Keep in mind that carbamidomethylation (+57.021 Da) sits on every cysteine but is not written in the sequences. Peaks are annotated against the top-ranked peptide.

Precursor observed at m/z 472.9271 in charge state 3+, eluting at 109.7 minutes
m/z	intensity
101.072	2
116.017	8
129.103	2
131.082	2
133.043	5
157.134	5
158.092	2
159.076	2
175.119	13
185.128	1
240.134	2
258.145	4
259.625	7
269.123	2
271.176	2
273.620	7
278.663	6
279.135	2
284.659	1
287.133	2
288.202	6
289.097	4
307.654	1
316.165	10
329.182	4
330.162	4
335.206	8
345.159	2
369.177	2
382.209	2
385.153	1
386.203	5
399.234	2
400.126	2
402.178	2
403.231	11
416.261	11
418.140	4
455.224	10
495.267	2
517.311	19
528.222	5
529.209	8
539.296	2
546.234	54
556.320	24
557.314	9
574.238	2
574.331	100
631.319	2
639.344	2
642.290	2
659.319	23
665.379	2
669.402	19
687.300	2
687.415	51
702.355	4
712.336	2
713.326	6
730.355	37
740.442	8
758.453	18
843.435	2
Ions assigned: 101.072: imm(Q), 131.082: int(GT-CO), 133.043: imm(C(cam)), 157.134: int(LA-CO), 158.092: y1-NH3, 159.076: int(GT), 175.119: y1, 185.128: int(LA), 240.134: b2-H2O, 258.145: b2, 269.123: int(GTQ-H2O), 271.176: y2-NH3, 273.620: b4²⁺, 278.663: y5-H2O²⁺, 287.133: int(GTQ), 288.202: y2, 289.097: int(QC), 330.162: b5²⁺, 335.206: y6-H2O²⁺, 345.159: int(CLA), 369.177: b3-NH3, 386.203: b3, 399.234: y3-NH3, 400.126: int(EQC-H2O), 402.178: int(QCL), 416.261: y3, 418.140: int(EQC), 517.311: y4, 528.222: b4-H2O, 529.209: b4-NH3, 546.234: b4, 556.320: y5-H2O, 574.331: y5, 631.319: a5, 642.290: b5-NH3, 659.319: b5, 669.402: y6-H2O, 687.415: y6, 702.355: a6, 713.326: b6-NH3, 730.355: b6, 740.442: y7-H2O, 758.453: y7, 843.435: b7
Ranking:
* KEQCLALGTQLR | confident
Mods: only the fixed ones | Monoisotopic mass: 1415.7555 Da | Intensity explained: 86% | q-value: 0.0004 | Residues whose order the peaks leave open: K1-E2

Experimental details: Sample details: organism: Synechococcus; treatment: cyanophage infection. Proteins were proteolysed with trypsin. MS2 spectra: HCD, acquired on Q Exactive.